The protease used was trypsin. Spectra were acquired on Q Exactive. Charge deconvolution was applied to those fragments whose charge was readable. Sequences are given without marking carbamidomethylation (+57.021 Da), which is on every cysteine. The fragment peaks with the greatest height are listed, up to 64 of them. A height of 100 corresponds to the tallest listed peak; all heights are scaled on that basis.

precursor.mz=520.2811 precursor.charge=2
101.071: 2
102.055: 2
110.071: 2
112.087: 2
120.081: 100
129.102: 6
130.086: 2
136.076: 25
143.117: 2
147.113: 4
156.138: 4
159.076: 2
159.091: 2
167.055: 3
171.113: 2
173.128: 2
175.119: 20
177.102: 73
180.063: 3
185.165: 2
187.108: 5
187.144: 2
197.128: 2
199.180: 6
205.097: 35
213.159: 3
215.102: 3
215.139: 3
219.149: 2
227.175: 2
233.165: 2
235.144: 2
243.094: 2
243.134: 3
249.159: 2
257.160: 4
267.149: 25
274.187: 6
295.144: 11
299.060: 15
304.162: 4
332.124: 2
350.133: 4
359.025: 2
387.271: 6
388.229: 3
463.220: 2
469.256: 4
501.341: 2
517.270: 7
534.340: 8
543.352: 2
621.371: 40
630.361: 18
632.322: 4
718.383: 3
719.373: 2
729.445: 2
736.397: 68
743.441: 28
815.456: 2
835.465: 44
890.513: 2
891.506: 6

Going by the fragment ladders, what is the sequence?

In neutral form, the 2+ precursor at m/z 520.2811 has a mass of 1038.548 Da.

Beginning at water plus a proton (19.018), read the y ions from the C-terminus:
y1 175.119: +156.101 = R
y2 274.187: +99.068 = V
y3 387.271: +113.084 = L/I
y4 534.340: +147.069 = F
y5 621.371: +87.031 = S
y6 736.397: +115.026 = D
y7 835.465: +99.068 = V
Remaining mass between the last y ion and MH+: 204.09 = a gap consistent with F + G

Beginning at a proton (1.007), read the b ions from the N-terminus:
b2 205.097: +204.090 = a gap consistent with F + G
b3 304.162: +99.065 = V

The steps fix [gap 204.090]VDSFLVR, where a mass stands for residues that they leave open. Read L as L or I.

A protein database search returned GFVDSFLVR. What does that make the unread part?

204.090 = GF (calculated 204.090)
Its calculated mass is 1038.550 Da, and the precursor gives 1038.548.

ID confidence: 0.99
Peak identities: y1 (175.119), y2 (274.187), y3 (387.271), y4 (534.340), y5 (621.371), y6 (736.397), y7 (835.465), b2 (205.097), b3 (304.162), y2-NH3 (257.160), y6-H2O (718.383), y6-NH3 (719.373), a2 (177.102), internal-LV-CO (185.165), internal-VD-CO (187.108), internal-LV (213.159), internal-VD (215.102), internal-DSF-H2O (332.124), internal-DSF (350.133), internal-DSFL (463.220), imm R-NH3 (112.087), imm F (120.081)